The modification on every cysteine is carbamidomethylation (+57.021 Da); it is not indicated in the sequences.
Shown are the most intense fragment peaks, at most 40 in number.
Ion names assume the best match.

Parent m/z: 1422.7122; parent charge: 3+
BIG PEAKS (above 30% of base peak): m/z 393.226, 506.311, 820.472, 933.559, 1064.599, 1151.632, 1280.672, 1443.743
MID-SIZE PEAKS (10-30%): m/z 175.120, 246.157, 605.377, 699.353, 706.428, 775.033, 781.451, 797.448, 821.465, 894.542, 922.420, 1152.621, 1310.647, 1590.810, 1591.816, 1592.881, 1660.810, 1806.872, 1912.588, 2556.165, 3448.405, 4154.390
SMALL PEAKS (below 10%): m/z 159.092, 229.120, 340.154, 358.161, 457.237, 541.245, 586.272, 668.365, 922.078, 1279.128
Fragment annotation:
- 159.092: W immonium
- 175.120: y1
- 229.120: internal EV
- 246.157: y2
- 340.154: b3-H2O
- 358.161: b3
- 393.226: y3
- 506.311: y4
- 605.377: y5
- 706.428: y6
- 820.472: y7
- 933.559: y8
- 1064.599: y9
- 1151.632: y10
- 1280.672: y11
- 1310.647: b11
- 1443.743: y12
- 1590.810: y13
- 1591.816: y13 isotope
Proposed sequence: EEVELPVEK(+43.01)VDIIISEWMGYCLFYESMLNTVIFAR (probable); alternatively (+43.01)-EEVELPVEKVDIIISEWMGYCLFYESMLNTVIFAR (outside chance)
Modifications: carbamylation on K9; Chemical formula: C195H297N43O58S3; Calculated mass: 4265.0775 Da; Explained intensity: 69%; Backbone bonds with an ion: 15 of 34; Organism: Homo sapiens; Measured neutral mass: 4265.115 Da; Order not fixed by the main ion series: E1-V3, E4-D11, I12-L22

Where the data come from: The sample derives from Homo sapiens. Fragmentation used: HCD.